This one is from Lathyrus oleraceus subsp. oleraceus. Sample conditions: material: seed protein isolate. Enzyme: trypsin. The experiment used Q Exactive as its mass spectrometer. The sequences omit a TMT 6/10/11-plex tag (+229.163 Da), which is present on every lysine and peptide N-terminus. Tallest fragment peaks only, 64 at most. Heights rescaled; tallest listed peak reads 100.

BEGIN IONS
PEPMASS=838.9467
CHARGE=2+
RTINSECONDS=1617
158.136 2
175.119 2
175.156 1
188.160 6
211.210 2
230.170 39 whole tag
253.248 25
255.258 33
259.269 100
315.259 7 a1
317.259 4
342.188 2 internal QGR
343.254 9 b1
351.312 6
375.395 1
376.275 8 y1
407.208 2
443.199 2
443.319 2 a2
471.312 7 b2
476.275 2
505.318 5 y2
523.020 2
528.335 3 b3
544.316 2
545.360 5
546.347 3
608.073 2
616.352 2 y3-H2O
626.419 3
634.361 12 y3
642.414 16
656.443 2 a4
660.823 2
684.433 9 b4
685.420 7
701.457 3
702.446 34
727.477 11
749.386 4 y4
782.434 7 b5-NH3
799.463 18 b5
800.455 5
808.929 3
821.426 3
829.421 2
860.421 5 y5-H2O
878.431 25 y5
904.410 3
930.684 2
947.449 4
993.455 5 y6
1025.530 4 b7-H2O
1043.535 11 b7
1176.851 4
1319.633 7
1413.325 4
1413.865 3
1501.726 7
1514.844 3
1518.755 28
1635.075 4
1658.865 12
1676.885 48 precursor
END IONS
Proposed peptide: LQGRN(+0.98)EDEEK
Probability: 0.99
Not ruled out: n/a
PTMs: deamidation on N5
Theoretical neutral mass: 1675.8783 Da
Matched intensity: 39%
Cleavages seen: 9 of 9